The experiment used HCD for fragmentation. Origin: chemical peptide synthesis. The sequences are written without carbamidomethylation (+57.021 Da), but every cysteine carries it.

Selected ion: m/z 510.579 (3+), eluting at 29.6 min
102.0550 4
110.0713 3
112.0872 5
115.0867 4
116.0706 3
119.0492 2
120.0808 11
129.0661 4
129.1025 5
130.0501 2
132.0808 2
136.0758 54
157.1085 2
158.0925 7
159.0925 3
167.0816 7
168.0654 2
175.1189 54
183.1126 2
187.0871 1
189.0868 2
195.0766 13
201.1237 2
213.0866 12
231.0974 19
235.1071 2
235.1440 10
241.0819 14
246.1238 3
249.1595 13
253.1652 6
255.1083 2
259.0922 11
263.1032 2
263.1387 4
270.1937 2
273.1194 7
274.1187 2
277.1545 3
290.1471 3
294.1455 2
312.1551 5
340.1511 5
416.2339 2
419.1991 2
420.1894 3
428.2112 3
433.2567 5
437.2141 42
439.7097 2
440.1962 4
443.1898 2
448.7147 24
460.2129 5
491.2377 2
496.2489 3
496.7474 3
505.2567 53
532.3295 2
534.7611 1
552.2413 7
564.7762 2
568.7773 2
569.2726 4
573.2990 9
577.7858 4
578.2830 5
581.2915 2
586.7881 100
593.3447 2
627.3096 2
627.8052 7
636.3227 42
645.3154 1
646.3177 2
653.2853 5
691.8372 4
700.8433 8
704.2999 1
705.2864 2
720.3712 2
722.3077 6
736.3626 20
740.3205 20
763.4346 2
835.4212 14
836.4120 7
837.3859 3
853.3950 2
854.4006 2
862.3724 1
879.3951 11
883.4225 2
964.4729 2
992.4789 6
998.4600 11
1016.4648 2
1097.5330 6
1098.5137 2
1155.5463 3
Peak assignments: 102.06 -> a1; 112.09 -> imm. R-NH3; 120.08 -> imm. F; 136.08 -> imm. Y; 157.11 -> y1-H2O; 158.09 -> y1-NH3; 175.12 -> y1; 189.09 -> int(ST); 231.10 -> a2; 235.11 -> int(DF-CO); 235.14 -> int(VY-CO); 241.08 -> b2-H2O; 249.16 -> int(YI-CO); 259.09 -> b2; 263.10 -> int(DF); 263.14 -> int(VY); 270.19 -> int(IR); 273.12 -> y2-NH3; 277.15 -> int(YI); 290.15 -> y2; 340.15 -> b3-H2O; 419.20 -> y3-H2O; 420.19 -> y3-NH3; 433.26 -> int(YIR); 437.21 -> y3; 439.71 -> y7-H2O++; 448.71 -> y7++; 460.21 -> int(RSTD); 496.25 -> y8-H2O++; 496.75 -> y8-NH3++; 505.26 -> y8++; 552.24 -> y4; 577.79 -> y9-H2O++; 578.28 -> y9-H2O++ isotope; 586.79 -> y9++; 627.81 -> y10-NH3++; 636.32 -> y10++; 653.29 -> y5; 691.84 -> y11-H2O++; 700.84 -> y11++; 722.31 -> y6-H2O; 740.32 -> y6; 879.40 -> y7-NH3; 992.48 -> y8-NH3; 1155.55 -> y9-NH3
Proposed peptides:
1. EEVYIRSTDFDR, 99%
Modified residues: none; Calculated monoisotopic mass: 1528.7158 Da; Bonds covered: 11 of 11